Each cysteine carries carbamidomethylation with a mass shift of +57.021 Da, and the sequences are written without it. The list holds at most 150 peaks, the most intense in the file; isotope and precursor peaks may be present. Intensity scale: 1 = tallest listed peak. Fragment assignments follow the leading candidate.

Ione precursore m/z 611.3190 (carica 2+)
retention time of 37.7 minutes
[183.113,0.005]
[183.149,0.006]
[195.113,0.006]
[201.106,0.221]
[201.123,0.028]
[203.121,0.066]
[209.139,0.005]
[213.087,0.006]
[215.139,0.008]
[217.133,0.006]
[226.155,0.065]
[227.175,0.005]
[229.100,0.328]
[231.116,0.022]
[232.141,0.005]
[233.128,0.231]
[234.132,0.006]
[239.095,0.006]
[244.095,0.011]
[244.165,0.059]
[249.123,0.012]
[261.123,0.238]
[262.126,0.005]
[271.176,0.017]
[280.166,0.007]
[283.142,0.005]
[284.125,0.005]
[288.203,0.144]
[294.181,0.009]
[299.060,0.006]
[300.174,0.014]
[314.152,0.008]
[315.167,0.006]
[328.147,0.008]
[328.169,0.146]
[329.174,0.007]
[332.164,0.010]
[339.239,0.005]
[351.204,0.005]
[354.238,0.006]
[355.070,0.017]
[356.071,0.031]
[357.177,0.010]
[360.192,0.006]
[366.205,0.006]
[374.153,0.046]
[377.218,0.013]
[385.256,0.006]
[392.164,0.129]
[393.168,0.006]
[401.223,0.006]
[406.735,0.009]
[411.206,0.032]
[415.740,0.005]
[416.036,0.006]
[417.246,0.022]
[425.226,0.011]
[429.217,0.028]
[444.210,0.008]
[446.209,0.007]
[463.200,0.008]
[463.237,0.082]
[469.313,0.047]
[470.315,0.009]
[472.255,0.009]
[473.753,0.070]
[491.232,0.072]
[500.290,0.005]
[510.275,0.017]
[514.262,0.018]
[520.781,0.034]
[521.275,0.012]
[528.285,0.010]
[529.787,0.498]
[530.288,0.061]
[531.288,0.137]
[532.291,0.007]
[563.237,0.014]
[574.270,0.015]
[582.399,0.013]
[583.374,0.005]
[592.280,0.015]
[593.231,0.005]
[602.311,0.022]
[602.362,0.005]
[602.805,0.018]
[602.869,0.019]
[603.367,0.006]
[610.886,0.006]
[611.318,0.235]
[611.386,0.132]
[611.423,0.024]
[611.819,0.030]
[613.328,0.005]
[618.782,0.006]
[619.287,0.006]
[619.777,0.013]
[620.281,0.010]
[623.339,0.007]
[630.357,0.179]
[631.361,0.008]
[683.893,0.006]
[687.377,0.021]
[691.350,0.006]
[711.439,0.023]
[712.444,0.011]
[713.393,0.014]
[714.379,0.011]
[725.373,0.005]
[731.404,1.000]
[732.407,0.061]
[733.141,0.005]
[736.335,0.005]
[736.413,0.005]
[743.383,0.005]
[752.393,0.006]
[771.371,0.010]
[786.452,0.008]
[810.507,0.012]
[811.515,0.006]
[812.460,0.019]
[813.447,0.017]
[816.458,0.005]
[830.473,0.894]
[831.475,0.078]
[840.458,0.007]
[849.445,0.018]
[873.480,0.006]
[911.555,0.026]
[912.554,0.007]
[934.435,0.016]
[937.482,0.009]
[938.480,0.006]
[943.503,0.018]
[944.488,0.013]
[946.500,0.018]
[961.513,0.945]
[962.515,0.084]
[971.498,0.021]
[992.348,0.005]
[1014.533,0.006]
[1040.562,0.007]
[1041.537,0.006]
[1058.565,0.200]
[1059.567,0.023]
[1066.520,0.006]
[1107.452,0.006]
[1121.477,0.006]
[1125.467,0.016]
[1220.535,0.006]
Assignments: 288.203 (y2), 417.246 (y3), 531.288 (y4), 630.357 (y5), 731.404 (y6), 366.205 (y6²⁺), 830.473 (y7), 415.740 (y7²⁺), 961.513 (y8), 1058.565 (y9), 529.787 (y9²⁺), 261.123 (b2), 392.164 (b3), 491.232 (b4), 592.280 (b5), 691.350 (b6), 934.435 (b8), 271.176 (y2-NH3), 514.262 (y4-NH3), 613.328 (y5-NH3), 713.393 (y6-H2O), 714.379 (y6-NH3), 812.460 (y7-H2O), 813.447 (y7-NH3), 406.735 (y7-H2O²⁺), 943.503 (y8-H2O), 944.488 (y8-NH3), 472.255 (y8-H2O²⁺), 1040.562 (y9-H2O), 1041.537 (y9-NH3), 520.781 (y9-H2O²⁺), 521.275 (y9-NH3²⁺), 374.153 (b3-H2O), 574.270 (b5-H2O), 233.128 (a2), 463.237 (a4), 602.311 (precursor-H2O²⁺), 602.805 (precursor-NH3²⁺), 611.318 (precursor²⁺), 183.113 (int. VT-H2O), 201.106 (int. PM-CO), 201.123 (int. VT), 203.121 (int. MV-CO), 229.100 (int. PM), 231.116 (int. MV), 244.095 (int. NE), 314.152 (int. MVT-H2O), 315.167 (int. TVN), 328.169 (int. PMV), 332.164 (int. MVT), 357.177 (int. NEL), 429.217 (int. PMVT), 444.210 (int. TVNE), 528.285 (int. PMVTV), 234.132 (a2 13C), 262.126 (b2 13C), 329.174 (int. PMV 13C), 393.168 (b3 13C), 530.288 (y9²⁺ 13C), 532.291 (y4 13C), 611.819 (precursor²⁺ 13C), 631.361 (y5 13C), 732.407 (y6 13C), 831.475 (y7 13C), 962.515 (y8 13C), 1059.567 (y9 13C)
Peptide call: YPMVTVNELR
Chance of being right: 99%
PTMs: none
Chemical formula: C54H88N14O16S
Calculated mass: 1220.6223 Da
Cleavages seen: 8 of 9
From protein: Protein arginine methyltransferase NDUFAF7 (CTHT_0060880, G0SF57)
Location: 32-41
Taxon: Chaetomium thermophilum

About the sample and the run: Origin (species): Thermochaetoides thermophila. Recorded for this sample: material: purified mitochondrial complex I. Enzyme used for proteolysis: trypsin. The instrument was Orbitrap Fusion Lumos, and the fragmentation method was HCD.